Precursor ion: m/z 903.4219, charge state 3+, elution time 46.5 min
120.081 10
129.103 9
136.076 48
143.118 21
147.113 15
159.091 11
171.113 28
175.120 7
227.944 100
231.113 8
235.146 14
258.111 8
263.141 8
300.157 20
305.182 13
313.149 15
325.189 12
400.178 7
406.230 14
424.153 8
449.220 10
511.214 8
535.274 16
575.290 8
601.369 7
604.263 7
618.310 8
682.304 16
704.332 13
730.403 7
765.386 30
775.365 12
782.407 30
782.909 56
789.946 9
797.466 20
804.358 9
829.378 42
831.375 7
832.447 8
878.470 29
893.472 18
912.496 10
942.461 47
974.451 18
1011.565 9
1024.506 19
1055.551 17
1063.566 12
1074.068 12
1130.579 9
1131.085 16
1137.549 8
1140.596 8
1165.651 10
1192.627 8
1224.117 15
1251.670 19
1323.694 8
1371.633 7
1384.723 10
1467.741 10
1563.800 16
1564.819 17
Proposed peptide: AVEFQEAQAYAEDNSLLFM(ox)ETSAK - very strong, 99%
Elemental formula: C118H178N28O43S | Calculated monoisotopic mass: 2707.2323 Da | Precursor error: +4.3 ppm | Intensity explained: 38% | Backbone bonds with an ion: 15 of 23 | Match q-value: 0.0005 | Measured neutral mass: 2707.244 Da
Peak annotations: 147.11 (y1 +K), 305.18 (y3 +SA), 406.23 (y4 +T), 535.27 (y5 +E), 682.30 (y6 +M(ox)), 829.38 (y7 +F), 942.46 (y8 +L), 1055.55 (y9 +L), 1371.63 (y12 +DNS), 171.11 (b2 +AV), 300.16 (b3 +E), 575.29 (b5 +FQ), 704.33 (b6 +E), 775.37 (b7 +A), 974.45 (b9 +QA), 129.10 (y1-H2O), 618.31 (y6-CH4SO), 1192.63 (y11-CH4SO), 143.12 (a2), 424.15 (int FM(ox)E), 120.08 (imm F), 136.08 (imm Y)

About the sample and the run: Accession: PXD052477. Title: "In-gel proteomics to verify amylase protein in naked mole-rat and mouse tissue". Species in the dataset: Mus musculus and Heterocephalus glaber. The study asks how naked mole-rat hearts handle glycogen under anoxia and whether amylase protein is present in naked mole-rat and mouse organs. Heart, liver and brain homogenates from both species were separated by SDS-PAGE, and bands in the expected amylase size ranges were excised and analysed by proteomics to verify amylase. Recorded for this sample: extract: in-gel tryptic digest. The digest was prepared with trypsin. The mass spectrometer used was Orbitrap Exploris 480, with HCD as the fragmentation method.